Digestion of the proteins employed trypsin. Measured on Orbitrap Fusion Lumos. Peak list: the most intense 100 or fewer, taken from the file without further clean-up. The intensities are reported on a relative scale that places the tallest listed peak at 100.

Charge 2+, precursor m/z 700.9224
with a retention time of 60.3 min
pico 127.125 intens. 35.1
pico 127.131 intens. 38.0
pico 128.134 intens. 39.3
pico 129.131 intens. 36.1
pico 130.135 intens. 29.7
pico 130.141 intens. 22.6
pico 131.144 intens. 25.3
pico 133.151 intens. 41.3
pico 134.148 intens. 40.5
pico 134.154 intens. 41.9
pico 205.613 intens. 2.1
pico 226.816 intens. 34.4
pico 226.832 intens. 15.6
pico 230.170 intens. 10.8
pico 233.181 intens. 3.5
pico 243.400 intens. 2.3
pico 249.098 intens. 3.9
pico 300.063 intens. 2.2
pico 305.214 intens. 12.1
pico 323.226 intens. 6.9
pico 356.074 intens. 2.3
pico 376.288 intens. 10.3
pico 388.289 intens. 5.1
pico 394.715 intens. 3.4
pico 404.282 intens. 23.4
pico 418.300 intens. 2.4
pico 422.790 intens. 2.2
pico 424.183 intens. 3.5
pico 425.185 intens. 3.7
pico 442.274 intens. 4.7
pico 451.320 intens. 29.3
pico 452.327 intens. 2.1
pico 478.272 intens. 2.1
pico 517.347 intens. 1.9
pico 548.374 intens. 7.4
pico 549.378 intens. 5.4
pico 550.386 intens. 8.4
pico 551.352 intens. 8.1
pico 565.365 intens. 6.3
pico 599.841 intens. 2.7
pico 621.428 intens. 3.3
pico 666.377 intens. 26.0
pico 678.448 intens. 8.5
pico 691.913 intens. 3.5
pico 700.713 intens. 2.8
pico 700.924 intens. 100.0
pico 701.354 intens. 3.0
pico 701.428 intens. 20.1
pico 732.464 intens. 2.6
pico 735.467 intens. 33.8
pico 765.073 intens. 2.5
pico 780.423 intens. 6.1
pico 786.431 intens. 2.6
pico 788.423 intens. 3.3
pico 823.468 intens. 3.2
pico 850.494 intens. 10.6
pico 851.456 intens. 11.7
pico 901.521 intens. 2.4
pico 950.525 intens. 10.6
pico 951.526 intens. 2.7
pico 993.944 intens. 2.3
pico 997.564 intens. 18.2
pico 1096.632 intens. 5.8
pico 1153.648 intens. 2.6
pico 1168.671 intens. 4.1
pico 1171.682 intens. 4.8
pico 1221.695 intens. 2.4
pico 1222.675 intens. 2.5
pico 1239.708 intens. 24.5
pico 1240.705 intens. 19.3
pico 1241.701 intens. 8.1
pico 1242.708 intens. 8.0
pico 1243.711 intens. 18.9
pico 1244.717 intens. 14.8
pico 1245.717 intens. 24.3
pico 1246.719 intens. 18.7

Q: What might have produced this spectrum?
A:
#1 (tmtpro)-VFN(deam)GGAVK(tmtpro) (prob. 0.99)

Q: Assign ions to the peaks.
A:
reporter	127.125
reporter	127.131
reporter	128.134
reporter	129.131
reporter	130.135
reporter	130.141
reporter	131.144
reporter	133.151
reporter	134.148
reporter	134.154
intact tag	305.214
a1+	376.288
b1+	404.282
y1+	451.320
y1+ isotope	452.327
y2+	550.386
b2+	551.352
y3+	621.428
b3+	666.377
y4+	678.448
parent-H2O++	691.913
parent++	700.924
parent++ isotope	701.428
y5+	735.467
b5+	780.423
a6+	823.468
y6+	850.494
b6+	851.456
b7+	950.525
b7+ isotope	951.526
y7+	997.564

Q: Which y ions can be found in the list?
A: y1, y2, y3, y4, y5, y6 and y7.